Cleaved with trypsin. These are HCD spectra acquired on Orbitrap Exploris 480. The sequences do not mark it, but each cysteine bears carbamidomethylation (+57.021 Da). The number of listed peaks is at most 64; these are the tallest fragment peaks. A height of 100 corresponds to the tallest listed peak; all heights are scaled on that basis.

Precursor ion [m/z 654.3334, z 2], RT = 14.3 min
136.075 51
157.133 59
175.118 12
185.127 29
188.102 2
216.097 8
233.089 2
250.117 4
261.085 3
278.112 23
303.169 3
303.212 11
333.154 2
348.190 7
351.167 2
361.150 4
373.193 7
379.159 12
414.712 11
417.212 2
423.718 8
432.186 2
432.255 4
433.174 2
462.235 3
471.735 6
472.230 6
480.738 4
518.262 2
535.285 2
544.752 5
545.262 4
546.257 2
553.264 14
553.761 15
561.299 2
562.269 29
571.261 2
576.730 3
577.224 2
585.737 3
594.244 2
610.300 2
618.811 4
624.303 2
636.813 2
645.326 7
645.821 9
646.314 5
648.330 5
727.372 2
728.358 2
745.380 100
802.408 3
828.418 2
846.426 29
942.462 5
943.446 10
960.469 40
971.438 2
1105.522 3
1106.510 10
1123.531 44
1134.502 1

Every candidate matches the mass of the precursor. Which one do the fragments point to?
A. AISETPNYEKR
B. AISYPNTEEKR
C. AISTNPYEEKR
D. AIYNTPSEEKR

Answer: D
Compare the matched b and y ions: 7 for A, 9 for B, 8 for C and 17 for D.

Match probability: 99%
Identified fragments:
mz,ion
136.075,Imm-Y
157.133,a2
175.118,y1
185.127,b2
188.102,internal NT-CO
216.097,internal NT
250.117,internal YN-CO
278.112,internal YN
303.212,y2
348.190,b3
361.150,internal YNT-H2O
373.193,y6 2+
379.159,internal YNT
414.712,y7-H2O 2+
423.718,y7 2+
432.255,y3
462.235,b4
471.735,y8-H2O 2+
472.230,y8-NH3 2+
480.738,y8 2+
546.257,b5-NH3
553.264,y9-H2O 2+
553.761,y9-NH3 2+
561.299,y4
562.269,y9 2+
610.300,y10-NH3 2+
618.811,y10 2+
645.326,precursor-H2O 2+
645.821,precursor-NH3 2+
648.330,y5
727.372,y6-H2O
728.358,y6-NH3
745.380,y6
828.418,y7-H2O
846.426,y7
942.462,y8-H2O
943.446,y8-NH3
960.469,y8
1105.522,y9-H2O
1106.510,y9-NH3
1123.531,y9